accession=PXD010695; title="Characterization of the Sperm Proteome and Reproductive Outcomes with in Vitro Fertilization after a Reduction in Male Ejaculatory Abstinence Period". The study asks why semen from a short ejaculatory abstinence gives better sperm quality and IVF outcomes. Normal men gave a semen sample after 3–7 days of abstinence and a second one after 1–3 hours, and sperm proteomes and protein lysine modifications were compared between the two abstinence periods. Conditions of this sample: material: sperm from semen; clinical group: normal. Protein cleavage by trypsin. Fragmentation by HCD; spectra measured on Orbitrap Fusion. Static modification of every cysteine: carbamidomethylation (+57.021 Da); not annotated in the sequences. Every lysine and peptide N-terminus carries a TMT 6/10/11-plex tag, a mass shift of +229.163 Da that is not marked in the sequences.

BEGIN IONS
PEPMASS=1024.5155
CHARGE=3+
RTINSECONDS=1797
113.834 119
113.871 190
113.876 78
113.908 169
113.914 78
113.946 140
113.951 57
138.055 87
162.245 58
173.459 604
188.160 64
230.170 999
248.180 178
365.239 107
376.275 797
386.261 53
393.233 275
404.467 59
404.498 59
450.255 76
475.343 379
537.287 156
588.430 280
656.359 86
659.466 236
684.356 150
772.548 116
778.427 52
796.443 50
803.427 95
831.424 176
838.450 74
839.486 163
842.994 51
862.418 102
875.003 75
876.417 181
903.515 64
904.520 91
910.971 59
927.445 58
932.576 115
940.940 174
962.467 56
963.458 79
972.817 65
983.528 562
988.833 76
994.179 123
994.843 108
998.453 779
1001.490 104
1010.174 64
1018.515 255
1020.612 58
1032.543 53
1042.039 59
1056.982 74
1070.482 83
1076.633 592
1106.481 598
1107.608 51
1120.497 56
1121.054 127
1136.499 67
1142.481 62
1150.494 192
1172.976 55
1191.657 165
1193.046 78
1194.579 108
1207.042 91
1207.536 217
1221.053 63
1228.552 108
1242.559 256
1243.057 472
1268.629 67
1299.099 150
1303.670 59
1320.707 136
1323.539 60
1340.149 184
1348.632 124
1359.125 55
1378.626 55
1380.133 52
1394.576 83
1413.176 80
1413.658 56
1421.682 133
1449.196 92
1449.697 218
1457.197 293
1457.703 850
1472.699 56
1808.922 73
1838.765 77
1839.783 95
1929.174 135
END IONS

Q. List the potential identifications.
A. YGSFFCDCGAKEDGSCLALVK
Assignment confidence: 0.99

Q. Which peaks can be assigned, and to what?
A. 376.275: y1, 475.343: y2, 588.430: y3, 659.466: y4, 772.548: y5, 932.576: y6, 1076.633: y8, 1191.657: y9, 1320.707: y10, 839.486: y11++, 875.003: y12++, 903.515: y13++, 983.528: y14++, 1121.054: y16++, 1340.149: y20++, 393.233: b1, 450.255: b2, 537.287: b3, 684.356: b4, 831.424: b5, 1106.481: b7, 1323.539: b9, 1394.576: b10, 876.417: b11++, 940.940: b12++, 998.453: b13++, 1070.482: b15++, 1150.494: b16++, 1207.042: b17++, 1242.559: b18++, 1299.099: b19++, 1348.632: b20++, 1303.670: y10-NH3, 365.239: a1, 656.359: a4, 803.427: a5, 1018.515: precursor-H2O+++, 230.170: intact tag, 1207.536: b17++ iso1, 1243.057: b18++ iso1

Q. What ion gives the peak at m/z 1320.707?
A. m/z: 1320.707 | Ion: y10 | Description: the last 10 residues (EDGSCLALVK), charge 1+

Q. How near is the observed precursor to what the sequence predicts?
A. The mass error is +2.5 ppm, as the calculated m/z is 1024.5130.

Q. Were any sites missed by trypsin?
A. Missed after K11; count 1.